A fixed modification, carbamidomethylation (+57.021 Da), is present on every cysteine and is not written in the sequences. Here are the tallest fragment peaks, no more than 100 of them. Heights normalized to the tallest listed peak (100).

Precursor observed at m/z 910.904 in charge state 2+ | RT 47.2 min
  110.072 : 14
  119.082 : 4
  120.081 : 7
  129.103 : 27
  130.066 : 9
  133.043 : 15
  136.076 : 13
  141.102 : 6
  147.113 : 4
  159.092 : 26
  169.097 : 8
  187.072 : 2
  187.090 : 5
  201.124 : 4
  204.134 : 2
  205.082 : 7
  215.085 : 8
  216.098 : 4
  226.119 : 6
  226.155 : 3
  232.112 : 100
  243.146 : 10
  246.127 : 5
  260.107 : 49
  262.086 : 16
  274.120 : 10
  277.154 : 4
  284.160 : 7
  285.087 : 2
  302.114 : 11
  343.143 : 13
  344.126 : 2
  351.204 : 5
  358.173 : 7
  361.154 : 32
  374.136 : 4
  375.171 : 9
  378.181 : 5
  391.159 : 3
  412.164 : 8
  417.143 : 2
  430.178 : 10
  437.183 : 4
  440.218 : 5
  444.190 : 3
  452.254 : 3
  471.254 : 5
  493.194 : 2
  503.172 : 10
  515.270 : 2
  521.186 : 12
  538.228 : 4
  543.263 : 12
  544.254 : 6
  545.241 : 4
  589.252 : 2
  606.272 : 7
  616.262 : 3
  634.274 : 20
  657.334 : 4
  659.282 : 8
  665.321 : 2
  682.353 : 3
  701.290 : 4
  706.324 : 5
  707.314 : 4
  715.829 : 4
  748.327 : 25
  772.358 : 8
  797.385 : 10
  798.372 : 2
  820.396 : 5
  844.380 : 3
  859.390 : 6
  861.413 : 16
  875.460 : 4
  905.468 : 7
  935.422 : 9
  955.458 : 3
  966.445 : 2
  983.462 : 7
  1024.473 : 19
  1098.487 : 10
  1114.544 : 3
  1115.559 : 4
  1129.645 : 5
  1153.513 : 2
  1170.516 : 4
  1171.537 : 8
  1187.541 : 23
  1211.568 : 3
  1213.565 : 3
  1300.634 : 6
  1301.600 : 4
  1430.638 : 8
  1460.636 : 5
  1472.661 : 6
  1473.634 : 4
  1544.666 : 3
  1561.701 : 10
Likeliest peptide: CVTCIYYLNKDWDA
ID confidence: 0.99
Molecular formula: C81H117N19O25S2
Explained intensity: 60%
Source protein: Egl nine homolog 1 (EGLN1, Q9GZT9)
Species: Homo sapiens
Precursor neutral mass: 1819.793 Da
Ion assignments: 133.04 (a1), 136.08 (imm(Y)), 159.09 (imm(W)), 187.07 (y2-H2O), 201.12 (int(VT)), 205.08 (y2), 232.11 (a2), 243.15 (int(NK)), 246.13 (int(CI-CO)), 260.11 (b2), 262.09 (int(TC)), 274.12 (int(CI)), 277.15 (int(IY)), 302.11 (int(DW)), 343.14 (b3-H2O), 358.17 (int(NKD)), 361.15 (b3), 375.17 (int(TCI)), 391.16 (y3), 417.14 (int(DWD)), 437.18 (int(CIY)), 440.22 (int(IYY)), 471.25 (int(LNKD)), 503.17 (b4-H2O), 521.19 (b4), 544.25 (int(NKDW)), 606.27 (a5), 616.26 (b5-H2O), 634.27 (b5), 707.31 (b11-NH3²⁺), 715.83 (b11²⁺), 748.33 (y6), 772.36 (y12-H2O²⁺), 844.38 (y7-NH3), 861.41 (y7), 1024.47 (y8), 1300.63 (y10), 1430.64 (b11), 1460.64 (y11), 1544.67 (y12-NH3), 1561.70 (y12)

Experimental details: The sample analysed here came from Homo sapiens. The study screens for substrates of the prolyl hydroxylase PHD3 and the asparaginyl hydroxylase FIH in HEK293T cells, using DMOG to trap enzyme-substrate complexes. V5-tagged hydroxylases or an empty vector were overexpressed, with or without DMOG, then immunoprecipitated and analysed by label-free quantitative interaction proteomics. Sample conditions: strain: HEK293T; medium: DMEM with 10% fetal calf serum and 2 mM glutamine; method: Q Exactive, HCD, label-free. Frag. method: HCD.